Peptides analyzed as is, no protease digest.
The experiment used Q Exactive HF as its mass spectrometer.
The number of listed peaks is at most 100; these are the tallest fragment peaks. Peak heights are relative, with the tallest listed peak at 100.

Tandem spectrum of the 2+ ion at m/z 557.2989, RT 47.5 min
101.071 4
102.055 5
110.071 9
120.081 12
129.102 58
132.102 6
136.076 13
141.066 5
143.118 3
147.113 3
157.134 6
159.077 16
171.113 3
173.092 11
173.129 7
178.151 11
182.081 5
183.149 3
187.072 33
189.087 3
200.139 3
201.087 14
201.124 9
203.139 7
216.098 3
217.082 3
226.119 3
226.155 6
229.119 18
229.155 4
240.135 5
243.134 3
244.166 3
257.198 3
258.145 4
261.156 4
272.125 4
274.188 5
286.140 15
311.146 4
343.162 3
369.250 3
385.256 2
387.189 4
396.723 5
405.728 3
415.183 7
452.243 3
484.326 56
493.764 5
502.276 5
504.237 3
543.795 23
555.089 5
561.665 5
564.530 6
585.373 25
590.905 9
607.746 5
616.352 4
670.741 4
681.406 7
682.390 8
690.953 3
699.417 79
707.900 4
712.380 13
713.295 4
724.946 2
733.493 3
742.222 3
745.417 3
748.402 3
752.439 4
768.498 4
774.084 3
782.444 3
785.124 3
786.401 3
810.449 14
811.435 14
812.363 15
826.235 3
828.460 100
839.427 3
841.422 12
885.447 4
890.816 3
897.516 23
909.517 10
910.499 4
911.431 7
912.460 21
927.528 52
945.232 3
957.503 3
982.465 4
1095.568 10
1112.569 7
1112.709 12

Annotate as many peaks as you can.
274.188 [y_2 +RV], 484.326 [y_4 +PL], 585.373 [y_5 +T], 699.417 [y_6 +N], 828.460 [y_7 +E], 927.528 [y_8 +V], 187.072 [b_2 +GE], 286.140 [b_3 +V], 415.183 [b_4 +E], 681.406 [y_6-H2O], 682.390 [y_6-NH3], 810.449 [y_7-H2O], 811.435 [y_7-NH3], 405.728 [y_7-H2O^2], 909.517 [y_8-H2O], 910.499 [y_8-NH3], 159.077 [a_2], 258.145 [a_3], 387.189 [a_4], 201.124 [internal EV-CO], 216.098 [internal NT], 229.119 [internal EV], 343.162 [internal VEN], 102.055 [immonium E]

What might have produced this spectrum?
GEVENTPLRV, 99%
Apparently also in the isolation window: AEAEFYRQV (2+, m/z 556.77): 201.087 [b_2], 272.125 [b_3], 712.380 [y_5], 841.422 [y_6], 912.460 [y_7]